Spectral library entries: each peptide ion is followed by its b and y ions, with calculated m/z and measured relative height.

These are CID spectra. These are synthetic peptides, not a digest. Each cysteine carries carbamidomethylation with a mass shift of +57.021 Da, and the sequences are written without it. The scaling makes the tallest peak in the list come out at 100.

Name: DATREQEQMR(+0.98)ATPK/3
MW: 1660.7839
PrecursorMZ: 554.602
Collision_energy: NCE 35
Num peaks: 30
187.071 11 b2
208.629 2 y4^2+
244.166 33 y2
287.135 3 b5^2+
288.119 5 b3
345.213 45 y3
351.164 6 b6^2+
352.692 10 y6^2+
415.686 26 b7^2+
416.250 45 y4
444.220 9 b4
479.715 61 b8^2+
481.242 12 y8^2+
545.235 62 b9^2+
573.263 45 b5
609.793 3 y10^2+
623.778 30 b10^2+
659.296 45 b11^2+
687.843 31 y11^2+
701.321 48 b6
704.376 55 y6
709.820 53 b12^2+
738.367 100 y12^2+
758.346 2 b13^2+
773.886 1 y13^2+
830.364 18 b7
832.435 27 y7
958.422 16 b8
961.477 7 y8
1089.463 5 b9

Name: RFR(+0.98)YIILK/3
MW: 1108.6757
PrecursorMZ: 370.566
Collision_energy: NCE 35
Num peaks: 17
147.113 28 y1
187.144 22 y3^2+
243.686 13 y4^2+
260.197 63 y2
304.177 9 b2
312.666 2 b4^2+
325.218 6 y5^2+
373.281 100 y3
403.760 49 y6^2+
425.750 7 b6^2+
461.262 2 b3
477.295 52 y7^2+
482.292 2 b7^2+
486.365 24 y4
649.428 2 y5
737.409 1 b5
850.493 2 b6

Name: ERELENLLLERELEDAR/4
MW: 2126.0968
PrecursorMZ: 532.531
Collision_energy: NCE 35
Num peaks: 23
246.156 3 y2
361.183 1 y3
377.532 6 y9^3+
386.185 2 b6^2+
415.194 13 b3
442.727 18 b7^2+
444.730 2 y7^2+
452.921 3 y11^3+
490.226 14 y4
490.935 9 y12^3+
499.269 18 b8^2+
509.252 19 y8^2+
555.811 6 b9^2+
565.794 100 y9^2+
622.336 37 y10^2+
657.320 3 b5
678.878 3 y11^2+
735.899 2 y12^2+
762.904 5 b12^2+
771.363 3 b6
819.446 2 b13^2+
884.447 7 b7
997.531 1 b8

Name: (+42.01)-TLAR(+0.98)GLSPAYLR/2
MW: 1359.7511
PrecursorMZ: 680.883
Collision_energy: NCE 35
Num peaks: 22
257.150 5 b2
288.203 15 y2
328.187 17 b3
420.235 1 b8^2+
451.266 8 y3
485.272 8 b4
517.293 7 y9^2+
522.303 3 y4
537.285 2 b10^2+
542.293 16 b5
552.812 13 y10^2+
609.354 13 y11^2+
619.356 100 y5
655.377 51 b6
706.388 86 y6
742.409 43 b7
819.472 10 y7
876.494 50 y8
910.499 3 b9
1033.579 9 y9
1073.563 15 b10
1186.647 6 b11

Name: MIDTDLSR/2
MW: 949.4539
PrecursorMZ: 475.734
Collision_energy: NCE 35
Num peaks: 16
175.119 5 y1
245.132 29 b2
245.635 4 y4^2+
262.151 3 y2
353.672 2 y6^2+
360.159 9 b3
375.235 6 y3
410.214 2 y7^2+
461.206 16 b4
490.262 9 y4
576.233 3 b5
591.310 18 y5
689.317 4 b6
706.337 100 y6
776.349 2 b7
819.421 9 y7

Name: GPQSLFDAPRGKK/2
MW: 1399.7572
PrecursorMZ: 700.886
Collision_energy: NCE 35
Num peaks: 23
283.140 3 b3
332.229 1 y3
370.172 2 b4
483.256 7 b5
488.330 2 y4
559.819 2 y10^2+
563.786 1 b11^2+
585.383 18 y5
623.849 5 y11^2+
627.833 12 b12^2+
630.325 8 b6
656.420 100 y6
672.375 8 y12^2+
745.352 35 b7
771.447 16 y7
816.389 6 b8
918.516 38 y8
1031.600 9 y9
1069.542 5 b10
1118.632 13 y10
1126.564 1 b11
1246.690 1 y11
1254.659 11 b12

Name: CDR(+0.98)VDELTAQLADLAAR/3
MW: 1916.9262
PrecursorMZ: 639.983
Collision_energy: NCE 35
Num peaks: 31
246.156 24 y2
317.193 18 y3
429.246 3 y8^2+
430.277 10 y4
433.150 1 b3
445.190 2 b7^2+
464.764 4 y9^2+
495.713 9 b8^2+
515.288 3 y10^2+
531.232 5 b9^2+
532.218 3 b4
545.304 31 y5
571.830 3 y11^2+
595.261 11 b10^2+
616.341 68 y6
651.803 51 b11^2+
687.322 36 b12^2+
729.425 11 y7
744.835 9 b13^2+
776.288 7 b6
801.377 35 b14^2+
821.942 2 y15^2+
836.896 100 b15^2+
857.484 7 y8
872.415 10 b16^2+
889.372 5 b7
928.521 2 y9
990.420 5 b8
1061.457 6 b9
1189.515 3 b10
1488.663 1 b13

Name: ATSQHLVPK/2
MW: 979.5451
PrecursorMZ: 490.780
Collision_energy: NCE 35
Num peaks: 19
147.113 3 y1
173.092 4 b2
244.166 68 y2
260.124 1 b3
343.234 15 y3
361.221 2 y6^2+
369.201 1 b7^2+
388.183 2 b4
404.737 32 y7^2+
417.727 2 b8^2+
455.261 15 y8^2+
456.318 6 y4
525.242 3 b5
593.377 12 y5
638.326 17 b6
721.436 8 y6
737.394 100 b7
808.468 15 y7
834.447 4 b8

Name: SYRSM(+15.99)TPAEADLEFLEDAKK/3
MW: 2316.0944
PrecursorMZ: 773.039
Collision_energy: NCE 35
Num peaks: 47
251.103 2 b2
275.208 3 y2
346.245 10 y3
407.204 7 b3
425.737 9 y7^2+
455.708 4 b8^2+
461.272 16 y4
490.258 6 y8^2+
494.236 3 b4
520.229 18 b9^2+
546.800 32 y9^2+
555.748 11 b10^2+
590.314 29 y5
604.314 28 y10^2+
613.261 34 b11^2+
639.832 16 y11^2+
641.271 15 b5
669.803 11 b12^2+
703.398 42 y6
704.354 23 y12^2+
734.325 23 b13^2+
739.872 14 y13^2+
742.319 45 b6
788.399 13 y14^2+
807.859 14 b14^2+
839.372 5 b7
850.467 100 y7
864.401 8 b15^2+
910.409 16 b8
912.440 8 y16^2+
928.922 7 b16^2+
955.956 19 y17^2+
979.509 68 y8
986.436 13 b17^2+
1021.954 6 b18^2+
1034.007 6 y18^2+
1039.451 22 b9
1086.002 6 b19^2+
1092.594 21 y9
1110.488 13 b10
1115.538 2 y19^2+
1207.620 25 y10
1225.515 29 b11
1278.658 12 y11
1338.599 7 b12
1407.700 5 y12
1467.642 5 b13

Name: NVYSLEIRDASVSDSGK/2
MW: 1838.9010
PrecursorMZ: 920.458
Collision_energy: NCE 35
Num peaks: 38
291.166 65 y3
377.182 14 b3
406.193 20 y4
464.214 9 b4
488.267 5 b8^2+
493.225 59 y5
511.249 4 y10^2+
567.791 3 y11^2+
577.298 3 b5
592.294 31 y6
624.815 5 b11^2+
674.349 2 b12^2+
679.326 39 y7
688.854 9 y13^2+
706.341 13 b6
732.370 26 y14^2+
750.363 86 y8
775.378 3 b14^2+
813.902 56 y15^2+
819.425 13 b7
847.405 19 b16^2+
863.436 19 y16^2+
865.390 34 y9
975.526 18 b8
1021.491 36 y10
1090.553 97 b9
1134.575 61 y11
1161.590 30 b10
1248.622 32 b11
1263.618 39 y12
1347.690 100 b12
1376.702 13 y13
1434.722 32 b13
1463.734 30 y14
1549.749 90 b14
1626.797 14 y15
1636.781 8 b15
1693.803 8 b16

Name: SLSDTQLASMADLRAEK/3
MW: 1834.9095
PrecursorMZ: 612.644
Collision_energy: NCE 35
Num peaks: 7
201.123 4 b2
546.279 1 y10^2+
602.821 1 y11^2+
666.851 2 y12^2+
717.375 2 y13^2+
774.888 6 y14^2+
818.404 100 y15^2+

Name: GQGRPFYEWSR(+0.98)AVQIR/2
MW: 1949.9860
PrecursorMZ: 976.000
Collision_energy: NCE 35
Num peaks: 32
288.203 2 y2
399.210 39 b4
416.262 4 y3
515.330 6 y4
586.367 36 y5
604.778 7 b10^2+
643.331 2 b6
654.838 2 y10^2+
718.839 2 b12^2+
743.452 1 y6
768.373 15 b13^2+
776.899 4 y12^2+
806.394 12 b7
830.484 4 y7
832.402 12 b14^2+
854.950 7 y13^2+
883.460 18 y14^2+
888.944 5 b15^2+
935.437 100 b8
947.490 18 y15^2+
1016.564 37 y8
1121.516 6 b9
1145.606 4 y9
1208.548 2 b10
1308.670 2 y10
1365.633 2 b11
1436.671 7 b12
1455.738 2 y11
1535.739 30 b13
1552.791 23 y12
1663.798 1 b14
1776.882 12 b15

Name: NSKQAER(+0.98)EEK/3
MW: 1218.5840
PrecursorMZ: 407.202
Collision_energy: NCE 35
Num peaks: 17
147.113 29 y1
202.082 8 b2
203.103 1 y3^2+
276.155 45 y2
281.645 11 y4^2+
330.177 5 b3
346.167 2 y5^2+
381.685 4 y6^2+
408.204 1 b7^2+
445.714 27 y7^2+
472.725 73 b8^2+
509.762 86 y8^2+
529.273 6 b5
537.247 61 b9^2+
553.278 100 y9^2+
762.363 2 y6
890.421 2 y7